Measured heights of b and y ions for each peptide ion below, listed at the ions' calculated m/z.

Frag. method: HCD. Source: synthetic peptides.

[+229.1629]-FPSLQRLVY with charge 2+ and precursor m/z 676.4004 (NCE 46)
182.081	9	y1+
281.150	3	y2+
377.239	100	b1+
474.291	9	b2+
479.787	18	b6++
536.329	4	b7++
550.335	12	y4+
561.323	88	b3+
674.407	47	b4+
678.393	31	y5+
791.477	7	y6+
802.466	22	b5+
878.509	10	y7+
975.562	42	y8+

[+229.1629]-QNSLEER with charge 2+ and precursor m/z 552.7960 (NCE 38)
175.119	78	y1+
304.162	100	y2+
358.229	20	b1+
472.272	12	b2+
559.304	37	b3+
633.320	6	y5+
672.388	37	b4+
747.363	20	y6+
801.430	66	b5+
930.473	20	b6+

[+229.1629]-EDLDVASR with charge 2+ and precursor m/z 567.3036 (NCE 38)
175.119	33	y1+
262.151	4	y2+
333.188	5	y3+
359.213	10	b1+
432.257	92	y4+
474.240	36	b2+
547.283	4	y5+
587.324	8	b3+
660.367	30	y6+
702.351	100	b4+
775.394	11	y7+
801.419	24	b5+
872.456	18	b6+
959.488	8	b7+

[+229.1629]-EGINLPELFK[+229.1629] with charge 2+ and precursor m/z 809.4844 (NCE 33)
359.213	32	b1+
376.276	43	y1+
416.234	19	b2+
431.765	3	y5++
523.344	26	y2+
529.318	33	b3+
636.428	22	y3+
643.361	60	b4+
756.445	80	b5+
765.471	5	y4+
853.498	1	b6+
862.524	100	y5+
975.608	12	y6+
982.541	12	b7+
1089.651	16	y7+
1095.625	8	b8+
1202.735	2	y8+
1242.693	6	b9+
1259.756	9	y9+

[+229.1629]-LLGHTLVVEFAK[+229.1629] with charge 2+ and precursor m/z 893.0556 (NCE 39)
343.254	100	b1+
376.276	64	y1+
432.779	5	b6++
447.313	37	y2+
456.338	59	b2+
482.313	9	b7++
513.360	55	b3+
594.381	54	y3+
596.369	4	b9++
650.419	39	b4+
705.421	6	b11++
723.424	42	y4+
751.466	37	b5+
822.492	54	y5+
864.550	38	b6+
921.561	32	y6+
963.619	40	b7+
1034.645	29	y7+
1062.687	18	b8+
1135.692	24	y8+
1191.730	16	b9+
1272.751	8	y9+
1329.773	15	y10+
1338.798	7	b10+
1409.835	4	b11+
1442.857	9	y11+

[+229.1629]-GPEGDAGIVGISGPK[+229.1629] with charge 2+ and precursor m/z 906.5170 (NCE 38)
287.192	41	b1+
376.276	21	y1+
384.244	4	b2+
473.328	69	y2+
513.287	43	b3+
530.350	69	y3+
570.308	10	b4+
617.382	90	y4+
685.335	100	b5+
730.466	13	y5+
756.373	17	b6+
763.425	1	y14++
787.488	55	y6+
813.394	43	b7+
886.556	30	y7+
926.478	46	b8+
999.640	5	y8+
1025.547	24	b9+
1056.661	11	y9+
1082.568	28	b10+
1127.699	19	y10+
1195.652	14	b11+
1242.725	2	y11+
1282.684	7	b12+
1299.747	5	y12+
1339.706	4	b13+
1525.842	2	y14+

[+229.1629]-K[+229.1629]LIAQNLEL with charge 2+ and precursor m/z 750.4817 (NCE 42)
132.102	4	y1+
261.145	1	y2+
442.820	52	b4++
506.850	93	b5++
563.871	100	b6++
587.428	27	b1+
620.413	8	b7++
684.934	2	b8++
700.512	19	b2+
813.596	16	b3+
884.633	14	b4+
1012.692	8	b5+
1126.735	8	b6+

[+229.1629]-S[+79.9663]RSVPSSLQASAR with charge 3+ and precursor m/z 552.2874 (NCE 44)
167.098	2	y3++
175.119	100	y1+
246.156	13	y2+
277.138	9	b2++
320.654	8	b3++
333.188	21	y3+
370.189	7	b4++
397.169	4	b1+
404.225	57	y4+
418.715	3	b5++
458.746	5	y9++
462.231	2	b6++
505.747	4	b7++
532.284	52	y5+
562.289	2	b8++
626.318	3	b9++
645.368	21	y6+
732.400	24	y7+
819.432	36	y8+
916.485	57	y9+
1015.553	7	y10+
1102.585	5	y11+

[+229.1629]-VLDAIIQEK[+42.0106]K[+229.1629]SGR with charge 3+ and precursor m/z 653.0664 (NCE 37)
175.119	22	y1+
232.140	8	y2+
319.172	17	y3+
329.239	63	b1+
338.719	7	y4++
423.772	41	y5++
442.323	20	b2+
488.293	8	y6++
552.322	14	y7++
557.350	100	b3+
608.864	21	y8++
628.387	97	b4+
665.406	14	y9++
676.430	11	y4+
700.925	99	y10++
741.471	91	b5+
758.438	17	y11++
814.980	49	y12++
820.013	9	b10++
846.536	12	y5+
854.555	25	b6+
892.040	29	b12++
975.578	14	y6+
982.613	8	b7+
1103.637	20	y7+
1111.656	7	b8+
1216.721	16	y8+

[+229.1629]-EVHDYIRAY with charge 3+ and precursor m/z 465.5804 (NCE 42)
182.081	5	y1+
253.118	2	y2+
298.174	14	b3++
355.687	24	b4++
359.213	100	b1+
409.219	5	y3+
437.219	2	b5++
458.281	42	b2+
469.230	1	y7++
522.303	12	y4+
595.340	1	b3+
685.367	13	y5+
710.367	3	b4+
800.394	11	y6+
937.453	1	y7+